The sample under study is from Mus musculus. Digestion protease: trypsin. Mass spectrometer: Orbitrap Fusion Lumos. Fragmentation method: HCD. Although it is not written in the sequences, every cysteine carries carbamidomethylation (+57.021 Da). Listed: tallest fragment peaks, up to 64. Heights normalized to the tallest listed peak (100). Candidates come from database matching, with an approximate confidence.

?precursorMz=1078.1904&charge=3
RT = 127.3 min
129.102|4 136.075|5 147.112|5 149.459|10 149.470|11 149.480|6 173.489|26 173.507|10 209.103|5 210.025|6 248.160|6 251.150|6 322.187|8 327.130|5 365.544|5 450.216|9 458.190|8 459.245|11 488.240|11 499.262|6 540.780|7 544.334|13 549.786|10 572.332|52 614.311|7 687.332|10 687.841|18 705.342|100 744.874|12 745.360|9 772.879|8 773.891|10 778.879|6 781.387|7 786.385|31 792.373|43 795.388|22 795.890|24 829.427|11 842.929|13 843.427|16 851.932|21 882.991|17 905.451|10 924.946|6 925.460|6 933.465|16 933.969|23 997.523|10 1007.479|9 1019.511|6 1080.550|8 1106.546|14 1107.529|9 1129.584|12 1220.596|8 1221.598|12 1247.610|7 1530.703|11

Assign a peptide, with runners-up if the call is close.
HALHIPQEATFENTLYFNSNLSPGTSDTK [confident, 99%]

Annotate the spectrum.
129.102 y1-H2O | 136.075 immonium Y | 147.112 y1 | 209.103 b2 | 248.160 y2 | 251.150 int LH | 322.187 b3 | 450.216 y4 | 458.190 int PGTSD | 459.245 b4 | 499.262 b9^2+ | 540.780 b10-H2O^2+ | 544.334 a5 | 549.786 b10^2+ | 572.332 b5 | 614.311 b11-H2O^2+ | 687.332 y7-H2O | 687.841 b12^2+ | 705.342 y7 | 744.874 b13^2+ | 786.385 b14-H2O^2+ | 792.373 y8 | 795.388 b14^2+ | 795.890 b14^2+ M+1 | 842.929 b15-H2O^2+ | 843.427 b15-NH3^2+ | 851.932 b15^2+ | 905.451 y9 | 924.946 b16-NH3^2+ | 933.465 b16^2+ | 933.969 b16^2+ M+1 | 997.523 b9 | 1019.511 y10 | 1080.550 b10-H2O | 1106.546 y11 | 1107.529 b19^2+ | 1220.596 y12 | 1221.598 y12 M+1 | 1530.703 y14

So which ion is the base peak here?
The ion y7 accounts for m/z 705.342: the last 7 residues (PGTSDTK), charge 1+.

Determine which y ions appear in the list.
y1, y2, y4, y7, y8, y9, y10, y11, y12 and y14.